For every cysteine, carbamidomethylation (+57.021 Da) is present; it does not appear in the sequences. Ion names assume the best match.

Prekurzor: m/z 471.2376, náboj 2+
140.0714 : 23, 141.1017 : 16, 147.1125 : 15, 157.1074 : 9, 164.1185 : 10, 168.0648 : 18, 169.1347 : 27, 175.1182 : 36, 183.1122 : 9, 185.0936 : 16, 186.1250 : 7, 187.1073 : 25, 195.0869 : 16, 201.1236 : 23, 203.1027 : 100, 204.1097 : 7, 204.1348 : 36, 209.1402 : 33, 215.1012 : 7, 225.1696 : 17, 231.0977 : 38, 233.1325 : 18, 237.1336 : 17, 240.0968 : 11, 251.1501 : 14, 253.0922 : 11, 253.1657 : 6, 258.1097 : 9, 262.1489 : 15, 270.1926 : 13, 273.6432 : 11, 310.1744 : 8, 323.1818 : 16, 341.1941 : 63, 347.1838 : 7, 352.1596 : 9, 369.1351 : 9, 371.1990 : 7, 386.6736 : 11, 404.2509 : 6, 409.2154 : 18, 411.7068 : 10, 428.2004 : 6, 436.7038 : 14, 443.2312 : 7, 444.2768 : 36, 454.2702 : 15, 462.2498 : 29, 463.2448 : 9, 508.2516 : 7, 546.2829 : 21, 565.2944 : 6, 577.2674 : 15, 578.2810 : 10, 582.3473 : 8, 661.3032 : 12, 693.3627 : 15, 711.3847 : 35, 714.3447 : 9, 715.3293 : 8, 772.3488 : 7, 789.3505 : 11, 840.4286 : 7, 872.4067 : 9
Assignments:
203.1027 → a(2)
341.1941 → y(3)
231.0977 → b(2)
204.1348 → y(2)
711.3847 → y(6)
187.1073 → y(2)-NH3
323.1818 → y(3)-H2O
147.1125 → y(1)
693.3627 → y(6)-H2O
454.2702 → y(4)
411.7068 → y(7)-H2O++
582.3473 → y(5)
508.2516 → int EQIH
347.1838 → y(6)-H2O++
186.1250 → y(2)-H2O
840.4286 → y(7)
Assignment: TEEQIHGK
Confidence: confident
Modifications: none
Chemical formula: C39H64N12O15
Protein match: Semenogelin-2 (SEMG2, Q02383)
Protein positions: 378-385
Specificity: one end was not made by the enzyme
Residues whose order the peaks leave open: none

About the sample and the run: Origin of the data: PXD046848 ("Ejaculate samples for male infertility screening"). This sample is of Homo sapiens origin. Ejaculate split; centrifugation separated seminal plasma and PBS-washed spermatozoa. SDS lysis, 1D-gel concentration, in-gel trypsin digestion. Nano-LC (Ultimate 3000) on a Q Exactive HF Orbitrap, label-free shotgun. Experimental condition: material: seminal plasma; clinical group: healthy normozoospermic fertile. The protease used was trypsin. MS/MS acquired on Q Exactive HF.